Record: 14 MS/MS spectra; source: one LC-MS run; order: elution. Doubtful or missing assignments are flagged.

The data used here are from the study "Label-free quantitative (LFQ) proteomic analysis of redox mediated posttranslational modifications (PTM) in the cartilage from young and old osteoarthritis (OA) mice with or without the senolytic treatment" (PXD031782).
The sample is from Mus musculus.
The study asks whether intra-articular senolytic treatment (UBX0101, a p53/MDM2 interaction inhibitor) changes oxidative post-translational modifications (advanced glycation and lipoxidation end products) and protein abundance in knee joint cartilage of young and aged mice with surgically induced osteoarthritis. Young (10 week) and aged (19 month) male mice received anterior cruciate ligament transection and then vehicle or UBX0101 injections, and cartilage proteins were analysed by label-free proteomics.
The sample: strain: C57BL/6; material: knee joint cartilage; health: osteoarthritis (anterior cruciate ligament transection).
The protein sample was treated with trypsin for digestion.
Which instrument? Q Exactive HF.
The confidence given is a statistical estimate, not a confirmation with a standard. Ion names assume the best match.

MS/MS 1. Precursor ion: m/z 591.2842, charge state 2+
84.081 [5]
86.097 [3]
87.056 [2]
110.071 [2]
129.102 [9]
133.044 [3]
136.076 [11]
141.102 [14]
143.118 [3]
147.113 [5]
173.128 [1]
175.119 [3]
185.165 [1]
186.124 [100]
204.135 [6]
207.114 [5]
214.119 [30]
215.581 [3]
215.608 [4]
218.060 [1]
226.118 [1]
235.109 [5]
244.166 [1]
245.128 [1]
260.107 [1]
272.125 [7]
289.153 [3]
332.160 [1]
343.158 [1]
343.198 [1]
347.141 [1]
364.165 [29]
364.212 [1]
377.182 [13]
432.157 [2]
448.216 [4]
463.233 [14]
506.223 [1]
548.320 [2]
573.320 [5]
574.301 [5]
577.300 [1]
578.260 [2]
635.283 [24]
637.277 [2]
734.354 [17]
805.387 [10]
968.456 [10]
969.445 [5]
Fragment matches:
147.113: y1
204.135: y2
364.165: y3
463.233: y4
578.260: y5
635.283: y6
734.354: y7
805.387: y8
968.456: y9
214.119: b2
377.182: b3
448.216: b4
129.102: y1-H2O
347.141: y3-NH3
87.056: a1
186.124: a2
207.114: int YA-CO
218.060: int C(+57.02)G
235.109: int YA
260.107: int VC(+57.02)
272.125: int VGD
432.157: int GDVC(+57.02)
84.081: imm K-NH3
133.044: imm C(cam)
136.076: imm Y
Candidate sequences:
* (+57.02)-GVYAVGDVC(+57.02)GK | likely, 70%
* something unlisted | unlikely, 30%

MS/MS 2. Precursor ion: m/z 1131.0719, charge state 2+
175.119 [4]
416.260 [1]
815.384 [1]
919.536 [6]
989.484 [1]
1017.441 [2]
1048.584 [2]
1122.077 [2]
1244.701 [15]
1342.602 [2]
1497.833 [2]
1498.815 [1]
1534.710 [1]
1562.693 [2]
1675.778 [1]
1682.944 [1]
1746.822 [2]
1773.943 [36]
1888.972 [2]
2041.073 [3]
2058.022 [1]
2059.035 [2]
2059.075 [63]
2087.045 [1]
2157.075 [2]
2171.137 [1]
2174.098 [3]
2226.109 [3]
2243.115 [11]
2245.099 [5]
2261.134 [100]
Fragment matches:
175.119: y1
416.260: y4
919.536: y9
1048.584: y10
1244.701: y12
1773.943: y16
1888.972: y17
2059.075: y19
2174.098: y20
1017.441: b9
1342.602: b12
1562.693: b14
1675.778: b15
1746.822: b16
2041.073: y19-H2O
2157.075: y20-NH3
1122.077: prec-H2O²⁺
2261.134: prec
Candidate sequences:
* SN(+0.98)GLDC(+57.02)VNRPVEGYLAVAAVR | confident, 98%
Theoretical neutral mass: 2260.1270 Da | Bonds covered: 12 of 20 | From protein: Lactotransferrin (Ltf, P08071) | Order taken from the database: G3-L4, C6-R9, P10-V11, G13-Y14, A18-V20

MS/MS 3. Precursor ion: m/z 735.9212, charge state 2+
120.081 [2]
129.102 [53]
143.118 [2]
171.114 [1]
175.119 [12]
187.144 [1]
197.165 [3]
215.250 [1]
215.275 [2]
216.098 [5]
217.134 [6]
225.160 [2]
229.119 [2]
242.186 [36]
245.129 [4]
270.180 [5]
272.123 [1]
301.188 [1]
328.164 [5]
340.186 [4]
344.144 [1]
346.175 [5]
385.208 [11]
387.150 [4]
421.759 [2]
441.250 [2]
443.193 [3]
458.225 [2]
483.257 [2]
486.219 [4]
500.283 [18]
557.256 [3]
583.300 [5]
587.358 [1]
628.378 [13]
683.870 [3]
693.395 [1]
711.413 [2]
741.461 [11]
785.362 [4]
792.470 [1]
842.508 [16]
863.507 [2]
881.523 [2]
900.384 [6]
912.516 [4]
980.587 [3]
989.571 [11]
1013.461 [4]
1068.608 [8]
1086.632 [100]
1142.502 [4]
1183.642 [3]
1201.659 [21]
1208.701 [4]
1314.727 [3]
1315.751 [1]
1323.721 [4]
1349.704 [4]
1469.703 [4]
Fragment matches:
175.119: y1
500.283: y4
628.378: y5
741.461: y6
842.508: y7
421.759: y7²⁺
989.571: y8
1086.632: y9
1201.659: y10
270.180: b2
385.208: b3
1068.608: b9
483.257: y4-NH3
1183.642: y10-H2O
129.102: a1
242.186: a2
217.134: int PF-CO
229.119: int LD
245.129: int PF
328.164: int PFT-H2O
346.175: int PFT
587.358: int PFTIK
120.081: imm F
Candidate sequences:
* (+57.02)-VLDPFTIKPLDR | likely, 65%
* something unlisted | unlikely, 35%

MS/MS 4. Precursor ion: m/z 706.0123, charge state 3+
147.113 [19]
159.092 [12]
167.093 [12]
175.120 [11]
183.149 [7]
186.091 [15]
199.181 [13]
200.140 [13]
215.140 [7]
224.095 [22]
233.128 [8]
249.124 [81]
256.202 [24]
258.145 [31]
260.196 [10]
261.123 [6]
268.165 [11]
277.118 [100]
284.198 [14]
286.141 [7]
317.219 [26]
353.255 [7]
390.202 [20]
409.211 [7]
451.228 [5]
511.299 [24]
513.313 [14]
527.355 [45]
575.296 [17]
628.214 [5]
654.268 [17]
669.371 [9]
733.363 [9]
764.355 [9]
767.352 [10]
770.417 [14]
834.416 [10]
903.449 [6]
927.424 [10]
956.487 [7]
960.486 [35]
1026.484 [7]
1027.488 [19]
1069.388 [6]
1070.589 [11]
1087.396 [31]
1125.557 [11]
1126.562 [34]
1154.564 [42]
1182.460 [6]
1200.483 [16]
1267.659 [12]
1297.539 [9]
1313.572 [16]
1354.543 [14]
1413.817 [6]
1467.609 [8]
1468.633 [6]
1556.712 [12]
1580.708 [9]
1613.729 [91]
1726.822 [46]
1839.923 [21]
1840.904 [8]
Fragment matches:
147.113: y1
260.196: y2
317.219: y3
527.355: y5
903.449: y8
960.486: y9
1154.564: y10
1267.659: y11
1556.712: y13
1613.729: y14
1726.822: y15
1839.923: y16
277.118: b2
390.202: b3
249.124: a2
268.165: int PLG
284.198: int LLG
Candidate sequences:
* FELLGC(+57.02)ELH(+57.02)GC(+57.02)SEPLGLK | probable, 90%
Theoretical neutral mass: 2115.0129 Da | Bonds covered: 12 of 17 | From protein: Lactadherin (Mfge8, P21956) | Order taken from the database: F1-E2, C6-E7, C11-E13, P14-L15

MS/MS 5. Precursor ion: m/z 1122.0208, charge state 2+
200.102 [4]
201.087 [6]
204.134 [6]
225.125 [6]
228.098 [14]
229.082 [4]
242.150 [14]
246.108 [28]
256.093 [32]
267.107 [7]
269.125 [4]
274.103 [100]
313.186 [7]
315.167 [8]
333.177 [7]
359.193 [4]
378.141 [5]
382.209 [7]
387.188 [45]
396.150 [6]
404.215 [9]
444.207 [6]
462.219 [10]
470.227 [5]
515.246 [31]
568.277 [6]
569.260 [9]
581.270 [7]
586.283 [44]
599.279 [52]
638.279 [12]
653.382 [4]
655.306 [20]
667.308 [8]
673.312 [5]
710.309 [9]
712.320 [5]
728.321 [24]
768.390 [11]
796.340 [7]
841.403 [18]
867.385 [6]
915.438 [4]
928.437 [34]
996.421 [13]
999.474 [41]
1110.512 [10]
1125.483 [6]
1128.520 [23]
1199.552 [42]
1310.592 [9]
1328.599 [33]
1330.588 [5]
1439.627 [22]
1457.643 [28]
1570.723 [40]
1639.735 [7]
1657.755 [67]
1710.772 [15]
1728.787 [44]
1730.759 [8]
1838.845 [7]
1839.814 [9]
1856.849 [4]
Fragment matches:
204.134: y2
333.177: y3
462.219: y4
599.279: y5
728.321: y6
841.403: y7
928.437: y8
999.474: y9
1128.520: y10
1199.552: y11
1328.599: y12
1457.643: y13
1570.723: y14
1657.755: y15
1728.787: y16
1856.849: y17
274.103: b2
387.188: b3
515.246: b4
586.283: b5
673.312: b6
915.438: b8
315.167: y3-H2O
444.207: y4-H2O
581.270: y5-H2O
710.309: y6-H2O
1110.512: y10-H2O
1310.592: y12-H2O
1439.627: y13-H2O
1639.735: y15-H2O
1710.772: y16-H2O
1838.845: y17-H2O
1839.814: y17-NH3
256.093: b2-H2O
568.277: b5-H2O
569.260: b5-NH3
655.306: b6-H2O
768.390: b7-H2O
246.108: a2
359.193: a3
200.102: int QA
201.087: int EA
242.150: int LQ
267.107: int EH
313.186: int LQA
378.141: int EHE-H2O
396.150: int EHE
Candidate sequences:
* (+57.02)-SELQASLEEAEASLEHEEGK | likely, 75%
* something unlisted | unlikely, 25%

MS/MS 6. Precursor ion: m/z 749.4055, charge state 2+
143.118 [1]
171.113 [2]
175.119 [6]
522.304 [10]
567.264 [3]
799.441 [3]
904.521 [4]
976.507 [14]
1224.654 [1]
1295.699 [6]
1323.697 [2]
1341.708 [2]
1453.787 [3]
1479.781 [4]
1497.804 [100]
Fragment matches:
175.119: y1
522.304: y4
171.113: b2
976.507: b9
1323.697: b12
143.118: a2
1295.699: a12
1497.804: prec
Candidate sequences:
* VAVNTLLQDYLAR + a sodium ion in place of a proton (+21.982 Da) (site open) | possible, 40%
* something unlisted | possible, 60%

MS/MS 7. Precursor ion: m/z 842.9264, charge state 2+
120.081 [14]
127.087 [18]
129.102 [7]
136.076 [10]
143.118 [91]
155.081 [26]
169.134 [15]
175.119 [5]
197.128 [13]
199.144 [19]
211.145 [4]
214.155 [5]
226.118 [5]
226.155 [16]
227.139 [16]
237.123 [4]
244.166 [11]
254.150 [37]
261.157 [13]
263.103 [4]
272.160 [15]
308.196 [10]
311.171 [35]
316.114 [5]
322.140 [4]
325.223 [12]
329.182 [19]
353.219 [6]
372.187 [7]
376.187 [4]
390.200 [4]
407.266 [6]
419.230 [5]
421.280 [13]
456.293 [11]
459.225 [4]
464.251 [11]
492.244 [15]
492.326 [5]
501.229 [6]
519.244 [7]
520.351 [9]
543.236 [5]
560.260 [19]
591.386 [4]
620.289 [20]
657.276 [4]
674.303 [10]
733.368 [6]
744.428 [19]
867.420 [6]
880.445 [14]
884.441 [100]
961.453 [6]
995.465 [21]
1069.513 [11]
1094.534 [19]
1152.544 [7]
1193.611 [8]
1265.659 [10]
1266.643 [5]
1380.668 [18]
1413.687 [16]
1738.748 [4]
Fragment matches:
261.157: y2
390.200: y3
519.244: y4
620.289: y5
733.368: y6
880.445: y7
995.465: y8
1094.534: y9
1193.611: y10
1413.687: y12
272.160: b2
329.182: b3
492.244: b4
129.102: y1-H2O
372.187: y3-H2O
501.229: y4-H2O
254.150: b2-H2O
311.171: b3-H2O
143.118: a1
244.166: a2
464.251: a4
199.144: int VV
263.103: int DF
322.140: int TGY
376.187: int DFL
419.230: int GYVV
120.081: imm F
136.076: imm Y
Candidate sequences:
* (+57.02)-ITGYVVDFLTEENK | likely, 70%
* something unlisted | unlikely, 30%

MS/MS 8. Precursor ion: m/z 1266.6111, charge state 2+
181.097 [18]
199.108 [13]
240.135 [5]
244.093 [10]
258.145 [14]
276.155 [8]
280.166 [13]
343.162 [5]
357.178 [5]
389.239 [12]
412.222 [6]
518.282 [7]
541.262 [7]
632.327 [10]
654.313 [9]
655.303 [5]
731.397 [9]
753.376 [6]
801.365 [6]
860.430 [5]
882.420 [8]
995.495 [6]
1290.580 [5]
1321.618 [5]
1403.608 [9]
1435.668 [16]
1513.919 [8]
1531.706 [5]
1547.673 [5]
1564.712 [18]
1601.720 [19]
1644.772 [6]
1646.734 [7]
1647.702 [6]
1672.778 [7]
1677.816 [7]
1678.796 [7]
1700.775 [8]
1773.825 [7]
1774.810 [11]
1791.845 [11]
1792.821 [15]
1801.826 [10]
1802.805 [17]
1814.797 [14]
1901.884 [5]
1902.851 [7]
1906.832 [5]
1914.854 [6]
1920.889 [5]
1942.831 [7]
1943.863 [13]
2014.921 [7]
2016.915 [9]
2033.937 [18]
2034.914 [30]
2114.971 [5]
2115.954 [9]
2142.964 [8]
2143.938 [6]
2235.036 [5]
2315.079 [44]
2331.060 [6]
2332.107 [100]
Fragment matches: none made
Candidate sequences: no confident match

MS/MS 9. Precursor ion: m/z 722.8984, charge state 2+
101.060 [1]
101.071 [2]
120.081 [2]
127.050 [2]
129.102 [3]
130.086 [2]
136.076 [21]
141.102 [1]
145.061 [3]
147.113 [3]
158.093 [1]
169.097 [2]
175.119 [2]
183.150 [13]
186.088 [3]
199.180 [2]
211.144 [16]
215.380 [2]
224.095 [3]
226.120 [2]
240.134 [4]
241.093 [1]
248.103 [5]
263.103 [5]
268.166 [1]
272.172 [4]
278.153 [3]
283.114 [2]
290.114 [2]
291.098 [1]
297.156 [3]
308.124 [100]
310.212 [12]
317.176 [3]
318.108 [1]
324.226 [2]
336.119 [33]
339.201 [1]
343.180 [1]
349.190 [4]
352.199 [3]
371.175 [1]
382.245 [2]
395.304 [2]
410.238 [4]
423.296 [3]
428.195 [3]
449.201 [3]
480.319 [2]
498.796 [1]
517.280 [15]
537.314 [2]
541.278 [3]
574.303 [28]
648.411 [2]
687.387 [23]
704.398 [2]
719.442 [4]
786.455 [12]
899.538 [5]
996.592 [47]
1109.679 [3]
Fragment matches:
147.113: y1
278.153: y2
349.190: y3
517.280: y5
574.303: y6
687.387: y7
786.455: y8
899.538: y9
996.592: y10
498.796: y10²⁺
1109.679: y11
336.119: b2
449.201: b3
129.102: y1-H2O
130.086: y1-NH3
318.108: b2-H2O
145.061: a1
308.124: a2
141.102: int PA-CO
169.097: int PA
183.150: int LP-CO
211.144: int LP
226.120: int GPA
240.134: int PAA
268.166: int LGP
297.156: int GPAA
310.212: int PLV
324.226: int LPL
339.201: int LGPA
371.175: int PAAM
423.296: int LPLV
480.319: int PLVLG
136.076: imm Y
Candidate sequences:
* (+57.02)-DYLPLVLGPAAMK | likely, 65%
* D(+57.02)YLPLVLGPAAMK | unlikely, 5%
* something unlisted | unlikely, 30%

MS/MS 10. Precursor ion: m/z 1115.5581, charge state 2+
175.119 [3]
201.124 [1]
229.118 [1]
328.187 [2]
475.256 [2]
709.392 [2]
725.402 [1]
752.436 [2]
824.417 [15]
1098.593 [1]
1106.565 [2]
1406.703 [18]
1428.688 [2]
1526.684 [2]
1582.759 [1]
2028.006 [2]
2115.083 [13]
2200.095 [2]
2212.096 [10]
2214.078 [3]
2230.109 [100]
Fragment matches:
175.119: y1
1406.703: y14
2115.083: y20
229.118: b2
328.187: b3
475.256: b4
824.417: b7
1526.684: y15-NH3
201.124: a2
1106.565: prec-H2O²⁺
2230.109: prec
Candidate sequences:
* DIVFLVDGSSSLGPSNFNAIR + a sodium ion in place of a proton (+21.982 Da) (site open) | possible, 40%
* something unlisted | possible, 60%

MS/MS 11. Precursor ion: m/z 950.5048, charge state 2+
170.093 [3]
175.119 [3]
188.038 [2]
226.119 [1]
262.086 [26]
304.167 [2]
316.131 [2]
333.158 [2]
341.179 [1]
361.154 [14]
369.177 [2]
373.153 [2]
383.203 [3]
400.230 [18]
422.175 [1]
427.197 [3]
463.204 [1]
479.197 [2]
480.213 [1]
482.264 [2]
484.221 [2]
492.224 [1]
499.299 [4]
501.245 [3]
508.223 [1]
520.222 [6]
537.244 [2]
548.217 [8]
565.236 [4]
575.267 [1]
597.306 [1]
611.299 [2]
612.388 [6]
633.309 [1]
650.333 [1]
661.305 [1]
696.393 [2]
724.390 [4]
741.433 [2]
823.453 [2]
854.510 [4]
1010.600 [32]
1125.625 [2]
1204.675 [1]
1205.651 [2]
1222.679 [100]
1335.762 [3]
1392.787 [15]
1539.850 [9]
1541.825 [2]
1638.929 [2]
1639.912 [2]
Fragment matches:
175.119: y1
400.230: y3
499.299: y4
612.388: y5
741.433: y6
854.510: y7
1010.600: y9
1125.625: y10
1222.679: y11
1335.762: y12
1392.787: y13
1539.850: y14
1638.929: y15
262.086: b2
361.154: b3
508.223: b4
383.203: y3-NH3
1204.675: y11-H2O
1205.651: y11-NH3
501.245: b5-CH4SO
333.158: a3
226.119: int PQ
304.167: int VFG
369.177: int PDGV
482.264: int PDGVL
Candidate sequences:
* (+57.02)-GM(+15.99)VFGIPDGVLELVPQR | probable, 85%
* something unlisted | unlikely, 15%
Theoretical neutral mass: 1898.9924 Da | Bonds covered: 13 of 16 | From protein: Basement membrane-specific heparan sulfate proteoglycan core protein (Hspg2, Q05793) | Order taken from the database: G1-M2, G9-V10, P15-Q16

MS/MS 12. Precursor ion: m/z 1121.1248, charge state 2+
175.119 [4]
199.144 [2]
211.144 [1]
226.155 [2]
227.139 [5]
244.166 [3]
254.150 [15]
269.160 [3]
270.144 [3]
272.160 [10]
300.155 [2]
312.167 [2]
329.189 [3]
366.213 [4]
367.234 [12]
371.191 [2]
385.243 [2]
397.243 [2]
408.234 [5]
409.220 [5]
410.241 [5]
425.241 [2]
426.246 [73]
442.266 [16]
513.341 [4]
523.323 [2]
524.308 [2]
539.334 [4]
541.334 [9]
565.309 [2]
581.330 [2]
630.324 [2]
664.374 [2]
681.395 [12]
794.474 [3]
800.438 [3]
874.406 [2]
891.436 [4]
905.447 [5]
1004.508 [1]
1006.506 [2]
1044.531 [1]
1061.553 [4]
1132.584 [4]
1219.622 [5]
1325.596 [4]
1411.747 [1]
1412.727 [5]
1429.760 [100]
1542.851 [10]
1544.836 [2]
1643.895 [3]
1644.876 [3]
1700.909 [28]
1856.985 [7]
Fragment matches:
175.119: y1
329.189: y3
426.246: y4
539.334: y5
800.438: y7
1061.553: y9
1132.584: y10
1219.622: y11
1429.760: y13
1542.851: y14
1643.895: y15
1700.909: y16
1856.985: y18
272.160: b2
385.243: b3
442.266: b4
541.334: b5
312.167: y3-NH3
408.234: y4-H2O
409.220: y4-NH3
1044.531: y9-NH3
1411.747: y13-H2O
1412.727: y13-NH3
254.150: b2-H2O
367.234: b3-H2O
523.323: b5-H2O
681.395: b7-H2O
794.474: b8-H2O
244.166: a2
513.341: a5
211.144: int LP
630.324: int PLSANF
Candidate sequences:
* (+57.02)-LTLGVGTLPLSANFNFIPPGR | possible, 55%
* something unlisted | possible, 45%

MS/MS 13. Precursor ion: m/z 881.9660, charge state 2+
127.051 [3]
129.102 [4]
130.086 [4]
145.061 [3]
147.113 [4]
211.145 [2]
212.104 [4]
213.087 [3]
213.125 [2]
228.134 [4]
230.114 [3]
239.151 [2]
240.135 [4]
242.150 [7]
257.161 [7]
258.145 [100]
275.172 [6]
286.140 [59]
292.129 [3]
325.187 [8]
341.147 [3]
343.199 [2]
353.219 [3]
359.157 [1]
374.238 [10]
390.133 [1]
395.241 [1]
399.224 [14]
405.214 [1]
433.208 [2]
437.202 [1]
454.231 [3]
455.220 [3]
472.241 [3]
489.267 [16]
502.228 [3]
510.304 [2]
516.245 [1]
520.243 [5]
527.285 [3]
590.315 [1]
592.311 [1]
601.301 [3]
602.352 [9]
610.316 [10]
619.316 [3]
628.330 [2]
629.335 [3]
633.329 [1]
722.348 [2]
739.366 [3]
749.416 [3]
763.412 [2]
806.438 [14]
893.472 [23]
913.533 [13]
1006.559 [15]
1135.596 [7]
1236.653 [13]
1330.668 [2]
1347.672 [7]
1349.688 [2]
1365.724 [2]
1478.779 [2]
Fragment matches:
147.113: y1
275.172: y2
374.238: y3
489.267: y4
602.352: y5
749.416: y6
806.438: y7
893.472: y8
1006.559: y9
1135.596: y10
1236.653: y11
286.140: b2
399.224: b3
527.285: b4
628.330: b5
129.102: y1-H2O
130.086: y1-NH3
257.161: y2-H2O
472.241: y4-NH3
1347.672: y12-NH3
610.316: b5-H2O
739.366: b6-H2O
145.061: a1
258.145: a2
212.104: int QT-H2O
228.134: int VQ
230.114: int QT
242.150: int LQ
292.129: int SGF
325.187: int LQT-H2O
341.147: int QTE-H2O
343.199: int LQT
359.157: int QTE
405.214: int LSGF
433.208: int GFLD
Candidate sequences:
* (+57.02)-DLLQTELSGFLDVQK | likely, 70%
* something unlisted | unlikely, 30%

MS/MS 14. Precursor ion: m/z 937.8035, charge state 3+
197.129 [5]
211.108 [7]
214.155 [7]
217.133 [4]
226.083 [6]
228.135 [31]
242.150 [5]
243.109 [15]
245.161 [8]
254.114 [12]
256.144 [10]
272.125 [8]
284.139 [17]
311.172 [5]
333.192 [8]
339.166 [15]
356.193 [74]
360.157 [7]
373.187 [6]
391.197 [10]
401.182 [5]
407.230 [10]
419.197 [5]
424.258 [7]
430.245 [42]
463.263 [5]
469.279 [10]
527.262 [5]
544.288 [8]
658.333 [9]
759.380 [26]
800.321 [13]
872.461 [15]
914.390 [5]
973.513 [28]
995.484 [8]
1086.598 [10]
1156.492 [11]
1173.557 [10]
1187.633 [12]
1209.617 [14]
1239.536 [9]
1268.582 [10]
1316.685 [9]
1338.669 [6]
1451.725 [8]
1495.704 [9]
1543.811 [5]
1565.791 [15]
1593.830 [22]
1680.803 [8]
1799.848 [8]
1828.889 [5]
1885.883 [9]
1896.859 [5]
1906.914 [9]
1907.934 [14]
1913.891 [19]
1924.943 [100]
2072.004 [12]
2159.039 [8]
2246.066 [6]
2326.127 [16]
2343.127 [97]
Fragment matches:
333.192: y2
430.245: y3
544.288: y4
658.333: y5
759.380: y6
872.461: y7
973.513: y8
1086.598: y9
1187.633: y10
1316.685: y11
1543.811: y13
1680.803: y14
1924.943: y16
2072.004: y17
2159.039: y18
2246.066: y19
2343.127: y20
228.135: b2
356.193: b3
469.279: b4
1268.582: b11
1495.704: b13
527.262: y4-NH3
1906.914: y16-H2O
1907.934: y16-NH3
2326.127: y20-NH3
211.108: b2-NH3
339.166: b3-NH3
214.155: int QL-CO
242.150: int QL
243.109: int NQ
254.114: int PSS-H2O
256.144: int PW-CO
272.125: int PSS
284.139: int PW
Candidate sequences:
* LNQLPSSFPFDNLETLTLTNNPWK, carrying a sodium ion in place of a proton (+21.982 Da) at an undetermined site | probable, 90%
From protein: Chondroadherin (Chad, O55226)